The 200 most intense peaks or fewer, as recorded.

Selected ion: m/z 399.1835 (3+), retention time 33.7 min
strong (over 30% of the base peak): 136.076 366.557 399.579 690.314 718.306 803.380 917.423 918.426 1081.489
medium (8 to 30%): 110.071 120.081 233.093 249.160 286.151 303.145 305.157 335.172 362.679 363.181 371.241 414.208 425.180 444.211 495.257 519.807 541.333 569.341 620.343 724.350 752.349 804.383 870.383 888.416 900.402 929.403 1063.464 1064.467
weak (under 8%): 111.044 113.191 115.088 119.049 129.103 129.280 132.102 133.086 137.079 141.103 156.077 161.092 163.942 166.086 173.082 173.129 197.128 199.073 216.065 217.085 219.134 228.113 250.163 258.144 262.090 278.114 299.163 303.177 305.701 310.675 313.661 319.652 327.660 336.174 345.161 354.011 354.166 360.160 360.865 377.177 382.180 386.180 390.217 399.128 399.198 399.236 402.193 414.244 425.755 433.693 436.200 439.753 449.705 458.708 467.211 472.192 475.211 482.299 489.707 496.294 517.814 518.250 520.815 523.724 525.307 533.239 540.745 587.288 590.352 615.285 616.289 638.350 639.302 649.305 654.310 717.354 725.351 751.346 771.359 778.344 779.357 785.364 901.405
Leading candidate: RYM(+15.99)NHMQSL, fairly confident, 95%
Molecular formula: C49H78N16O15S2
Mass error: +1.1 ppm
Matched intensity: 22%
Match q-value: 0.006
From protein: E3 ubiquitin-protein ligase ARIH1 (ARIH1, Q9Y4X5)
Position in protein: 420-428
Precursor neutral mass: 1194.529 Da
Order not shown by the fragments: R1-M3
Peaks accounted for:
immonium H: 110.071
y(1): 132.102
immonium Y: 136.076
immonium Y isotope: 137.079
y(2): 219.134
b(2)-NH3: 303.145
b(6)²⁺: 425.180
b(3): 467.211
b(8)-H2O²⁺: 523.724
y(5): 615.285
b(5)-CH4SO: 654.310
a(5): 690.314
b(5): 718.306

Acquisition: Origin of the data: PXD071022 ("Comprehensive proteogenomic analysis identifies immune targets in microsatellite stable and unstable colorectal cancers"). Species sampled: Homo sapiens. Sample conditions: material: primary tumor tissue (large intestine); clinical group: colorectal adenocarcinoma; extract: HLA class I peptides (W6/32 immunoprecipitation). No protease step here; the peptides were measured undigested. The instrument used was Orbitrap Ascend.